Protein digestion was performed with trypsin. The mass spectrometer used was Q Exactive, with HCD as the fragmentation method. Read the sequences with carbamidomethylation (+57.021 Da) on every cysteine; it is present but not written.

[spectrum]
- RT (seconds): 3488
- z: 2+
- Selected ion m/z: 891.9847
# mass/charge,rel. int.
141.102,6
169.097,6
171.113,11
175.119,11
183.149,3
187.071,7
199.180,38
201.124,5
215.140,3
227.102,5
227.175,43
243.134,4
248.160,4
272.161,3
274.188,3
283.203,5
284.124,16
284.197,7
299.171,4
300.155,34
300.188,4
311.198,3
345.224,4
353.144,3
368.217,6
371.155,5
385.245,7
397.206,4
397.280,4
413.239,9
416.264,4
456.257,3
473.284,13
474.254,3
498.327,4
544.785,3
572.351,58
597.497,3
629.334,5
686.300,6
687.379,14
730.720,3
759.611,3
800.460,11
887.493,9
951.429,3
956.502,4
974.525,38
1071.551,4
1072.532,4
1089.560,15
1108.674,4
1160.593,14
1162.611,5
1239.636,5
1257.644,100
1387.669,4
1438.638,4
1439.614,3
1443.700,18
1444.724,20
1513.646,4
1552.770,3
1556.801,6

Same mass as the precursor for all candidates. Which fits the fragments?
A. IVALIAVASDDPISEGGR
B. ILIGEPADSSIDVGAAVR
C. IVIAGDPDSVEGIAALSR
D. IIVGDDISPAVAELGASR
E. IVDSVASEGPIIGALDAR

Answer: B

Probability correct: 99%
Marked peaks: internal PA-CO at 141.102, internal PA at 169.097, internal IG at 171.113, y1 at 175.119, internal GE at 187.071, a2 at 199.180, internal SI at 201.124, internal EP at 227.102, b2 at 227.175, y2 at 274.188, internal GEP at 284.124, internal LIG at 284.197, internal VGAA at 299.171, internal IGE at 300.155, y3 at 345.224, internal PADS at 371.155, internal IGEP at 397.206, b4 at 397.280, internal LIGE at 413.239, y4 at 416.264, y5-NH3 at 456.257, y5 at 473.284, y6 at 572.351, y13²⁺ at 629.334, y7 at 687.379, y8 at 800.460, y9 at 887.493, y10 at 974.525, y11-H2O at 1071.551, y11-NH3 at 1072.532, y11 at 1089.560, y12 at 1160.593, y13-H2O at 1239.636, y13 at 1257.644, y15 at 1443.700, y16 at 1556.801